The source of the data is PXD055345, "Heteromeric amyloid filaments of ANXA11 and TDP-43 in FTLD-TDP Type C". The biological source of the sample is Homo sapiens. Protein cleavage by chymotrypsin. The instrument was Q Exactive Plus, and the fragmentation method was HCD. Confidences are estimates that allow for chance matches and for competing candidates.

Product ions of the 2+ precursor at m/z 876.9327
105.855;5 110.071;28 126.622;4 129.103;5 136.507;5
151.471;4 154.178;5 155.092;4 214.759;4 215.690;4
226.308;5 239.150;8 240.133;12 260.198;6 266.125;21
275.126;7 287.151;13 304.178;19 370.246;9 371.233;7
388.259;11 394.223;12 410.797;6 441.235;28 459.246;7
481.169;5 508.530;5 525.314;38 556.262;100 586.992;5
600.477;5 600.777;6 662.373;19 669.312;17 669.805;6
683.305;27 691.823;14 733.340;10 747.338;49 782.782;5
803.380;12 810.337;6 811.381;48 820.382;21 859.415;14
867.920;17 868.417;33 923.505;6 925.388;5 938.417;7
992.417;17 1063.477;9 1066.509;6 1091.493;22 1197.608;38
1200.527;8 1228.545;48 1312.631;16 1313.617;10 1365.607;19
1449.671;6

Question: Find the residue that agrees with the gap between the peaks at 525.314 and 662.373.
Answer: It works out to 137.059, which fits histidine (H) (residue mass 137.059).

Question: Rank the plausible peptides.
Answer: FRHDSGYEVHHQKL (99%)

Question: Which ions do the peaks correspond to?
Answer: 260.198 [y2 +KL] | 388.259 [y3 +Q] | 525.314 [y4 +H] | 662.373 [y5 +H] | 1197.608 [y10] | 1312.631 [y11 +D] | 1449.671 [y12 +H] | 304.178 [b2 +FR] | 441.235 [b3 +H] | 556.262 [b4 +D] | 992.417 [b8] | 1091.493 [b9 +V] | 1228.545 [b10 +H] | 1365.607 [b11 +H] | 683.305 [b11^2] | 747.338 [b12^2 +Q] | 811.381 [b13^2 +K] | 370.246 [y3-H2O] | 371.233 [y3-NH3] | 287.151 [b2-NH3] | 867.920 [p-H2O^2] | 868.417 [p-NH3^2] | 266.125 [internal-HQ] | 275.126 [internal-HH] | 394.223 [internal-HQK] | 110.071 [imm(H)]

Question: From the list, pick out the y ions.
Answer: y2, y3, y4, y5, y10, y11 and y12.